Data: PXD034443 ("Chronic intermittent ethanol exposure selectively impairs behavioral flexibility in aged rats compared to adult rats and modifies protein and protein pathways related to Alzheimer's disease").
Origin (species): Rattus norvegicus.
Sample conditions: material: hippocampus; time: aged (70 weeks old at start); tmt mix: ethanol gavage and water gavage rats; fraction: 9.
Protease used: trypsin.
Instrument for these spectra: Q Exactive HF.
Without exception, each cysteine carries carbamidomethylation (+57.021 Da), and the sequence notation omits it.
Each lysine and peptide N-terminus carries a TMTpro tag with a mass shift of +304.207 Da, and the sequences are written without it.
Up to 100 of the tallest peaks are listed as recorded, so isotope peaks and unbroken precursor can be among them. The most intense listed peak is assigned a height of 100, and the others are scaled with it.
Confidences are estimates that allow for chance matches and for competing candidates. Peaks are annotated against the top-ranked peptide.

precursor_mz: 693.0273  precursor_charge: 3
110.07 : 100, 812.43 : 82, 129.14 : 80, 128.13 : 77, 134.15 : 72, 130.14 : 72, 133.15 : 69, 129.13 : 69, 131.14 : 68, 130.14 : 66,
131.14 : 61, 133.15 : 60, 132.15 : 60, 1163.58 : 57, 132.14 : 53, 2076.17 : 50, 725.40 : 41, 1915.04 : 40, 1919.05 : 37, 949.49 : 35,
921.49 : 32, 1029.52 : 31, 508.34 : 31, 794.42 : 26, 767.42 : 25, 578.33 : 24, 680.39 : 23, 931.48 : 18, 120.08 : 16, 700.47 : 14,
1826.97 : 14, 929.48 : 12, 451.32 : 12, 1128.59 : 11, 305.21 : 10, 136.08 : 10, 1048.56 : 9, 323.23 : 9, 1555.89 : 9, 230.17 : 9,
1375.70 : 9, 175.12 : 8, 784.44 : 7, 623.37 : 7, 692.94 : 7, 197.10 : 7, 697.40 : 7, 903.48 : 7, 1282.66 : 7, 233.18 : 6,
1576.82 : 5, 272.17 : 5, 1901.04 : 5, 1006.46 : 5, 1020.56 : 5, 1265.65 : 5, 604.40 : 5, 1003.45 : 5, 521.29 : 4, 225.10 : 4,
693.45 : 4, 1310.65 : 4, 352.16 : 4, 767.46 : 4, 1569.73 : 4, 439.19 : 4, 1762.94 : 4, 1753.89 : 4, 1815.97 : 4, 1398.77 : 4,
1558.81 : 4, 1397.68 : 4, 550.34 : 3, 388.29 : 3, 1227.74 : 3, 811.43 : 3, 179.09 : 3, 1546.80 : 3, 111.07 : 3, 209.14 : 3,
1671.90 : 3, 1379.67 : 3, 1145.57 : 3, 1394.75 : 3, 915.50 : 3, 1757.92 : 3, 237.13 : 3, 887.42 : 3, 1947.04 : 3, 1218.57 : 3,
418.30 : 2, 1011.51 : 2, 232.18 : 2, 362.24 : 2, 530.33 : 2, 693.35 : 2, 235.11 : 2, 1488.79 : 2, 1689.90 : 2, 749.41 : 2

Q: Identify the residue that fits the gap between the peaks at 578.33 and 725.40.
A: It works out to 147.07, which fits phenylalanine (F) (residue mass 147.07).

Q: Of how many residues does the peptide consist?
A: Length: 13 residues.

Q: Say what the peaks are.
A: 451.32 (y1 +K), 508.34 (y2 +G), 623.37 (y3 +D), 680.39 (y4 +G), 767.42 (y5 +S), 1029.52 (y7 +DF), 1128.59 (y8 +V), 1265.65 (y9 +H), 578.33 (b2 +CL), 725.40 (b3 +F), 812.43 (b4 +S), 949.49 (b5 +H), 1048.56 (b6 +V), 1163.58 (b7 +D), 1310.65 (b8 +F), 1397.68 (b9 +S), 1569.73 (b11 +GD), 749.41 (y5-H2O), 1011.51 (y7-H2O), 794.42 (b4-H2O), 931.48 (b5-H2O), 1145.57 (b7-H2O), 1379.67 (b9-H2O), 550.34 (a2), 697.40 (a3), 784.44 (a4), 921.49 (a5), 1020.56 (a6), 1282.66 (a8), 197.10 (int. SH-CO), 209.14 (int. HV-CO), 225.10 (int. SH), 235.11 (int. FS), 237.13 (int. HV), 352.16 (int. HVD), 439.19 (int. SHVD), 110.07 (imm. H), 120.08 (imm. F), 305.21 (tag ion), 128.13 (reporter ion), 129.13 (reporter ion), 129.14 (reporter ion), 130.14 (reporter ion), 130.14 (reporter ion), 131.14 (reporter ion), 131.14 (reporter ion), 132.14 (reporter ion), 132.15 (reporter ion), 133.15 (reporter ion), 133.15 (reporter ion), 134.15 (reporter ion), 111.07 (imm. H iso1)

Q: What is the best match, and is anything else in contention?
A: CLFSHVDFSGDGK
Reliability: 99%
Lower-ranked matches: none